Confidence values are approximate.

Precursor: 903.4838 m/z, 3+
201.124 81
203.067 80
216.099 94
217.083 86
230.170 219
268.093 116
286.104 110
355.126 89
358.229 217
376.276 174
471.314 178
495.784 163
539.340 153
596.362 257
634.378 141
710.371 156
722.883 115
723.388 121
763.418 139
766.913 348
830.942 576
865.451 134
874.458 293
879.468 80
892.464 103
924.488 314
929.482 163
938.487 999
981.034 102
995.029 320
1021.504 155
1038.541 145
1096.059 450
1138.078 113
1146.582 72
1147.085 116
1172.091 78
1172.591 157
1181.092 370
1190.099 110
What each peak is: b1 at 358.229, b2 at 471.314, b3 at 634.378, b4 at 763.418, b5 at 892.464, b6 at 1021.504, b9++ at 710.371, b10++ at 766.913, b11++ at 830.942, b12++ at 874.458, b13++ at 938.487, b14++ at 995.029, b15++ at 1038.541, b16++ at 1096.059, b17++ at 1146.582, b18++ at 1190.099, b12-H2O++ at 865.451, b13-H2O++ at 929.482, b17-NH3++ at 1138.078, b18-H2O++ at 1181.092, int IS at 201.124, int SD at 203.067, int QS at 216.099, int DT at 217.083, whole tag at 230.170, b17++ 13C at 1147.085
Plausible peptides:
#1 (tmt)-QLYEEEIRELQSQISDTSVVL, highly likely
PTMs: a TMT 6/10/11-plex tag on the N-terminus | Theoretical neutral mass: 2707.4119 Da | Share of listed intensity explained: 74% | Bonds covered: 16 of 20 | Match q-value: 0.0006 | Protein match: Keratin, type II cytoskeletal 8 (KRT8, P05787) | Residues: 226-246 | Measured neutral mass: 2707.430 Da | Specificity: one end was not made by the enzyme | Residues the ladder does not order: I7-E9, V19-L21

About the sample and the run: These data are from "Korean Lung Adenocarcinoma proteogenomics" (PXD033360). Species sampled: Homo sapiens. Conditions of this sample: material: lung tissue; clinical group: never-smoker lung adenocarcinoma without EGFR or ALK alteration; extract: tryptic peptides, high-pH reversed-phase fraction, global proteome; fraction: 14. Digestion: trypsin. Data were collected with HCD fragmentation on Q Exactive.